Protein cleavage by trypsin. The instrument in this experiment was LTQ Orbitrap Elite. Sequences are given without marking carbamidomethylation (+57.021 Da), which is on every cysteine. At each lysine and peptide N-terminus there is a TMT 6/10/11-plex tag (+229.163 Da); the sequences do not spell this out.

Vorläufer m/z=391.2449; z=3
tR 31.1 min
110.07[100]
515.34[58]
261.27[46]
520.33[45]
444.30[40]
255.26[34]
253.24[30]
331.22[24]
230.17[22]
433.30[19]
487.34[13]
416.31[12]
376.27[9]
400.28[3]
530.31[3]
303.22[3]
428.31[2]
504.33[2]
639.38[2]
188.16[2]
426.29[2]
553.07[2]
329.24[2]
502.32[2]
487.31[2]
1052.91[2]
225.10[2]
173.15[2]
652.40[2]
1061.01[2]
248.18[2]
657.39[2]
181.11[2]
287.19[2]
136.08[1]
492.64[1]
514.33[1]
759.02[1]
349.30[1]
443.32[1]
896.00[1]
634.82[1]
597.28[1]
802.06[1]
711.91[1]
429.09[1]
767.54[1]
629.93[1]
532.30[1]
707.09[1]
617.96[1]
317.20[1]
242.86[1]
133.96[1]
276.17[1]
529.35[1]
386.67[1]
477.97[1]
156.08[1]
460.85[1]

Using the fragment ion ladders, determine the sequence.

The neutral mass calculated from the precursor m/z 391.2449 and charge 3+ is 1170.713 Da.

Beginning at water plus a proton (19.018), read the y ions from the C-terminus:
y1 376.27: +357.25 = K(+229.16)
y2 433.30: +57.03 = G
y3 520.33: +87.03 = S
y4 657.39: +137.06 = H
Gap from the last y ion to MH+: 514.33 = a gap that may be V + W, after taking off the terminal +229.16 (this step gives no order)

The b-ion series, read from the N-terminus, with a start of 1.007 (one proton):
b1 331.22: +330.21 = T with the terminal +229.16
b2 444.30: +113.08 = L/I
b3 515.34: +71.04 = A
b4 652.40: +137.06 = H
The last b ion falls 501.31 short of MH+ minus water, which corresponds to residues left unassigned

Peptide matched to the spectrum: TLAHSGK, computed mass 1170.713 Da. The steps do not tell L from I, so the letters chosen there are not shown by the ladders.

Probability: 0.99
Identified fragments: imm. H (110.07), b3 (515.34), y3 (520.33), b2 (444.30), b1 (331.22), tag ion (230.17), y2 (433.30), a3 (487.34), a2 (416.31), y1 (376.27), a1 (303.22), y4-H2O (639.38), b2-H2O (426.29), y3-H2O (502.32), int. HS (225.10), b4 (652.40), y4 (657.39)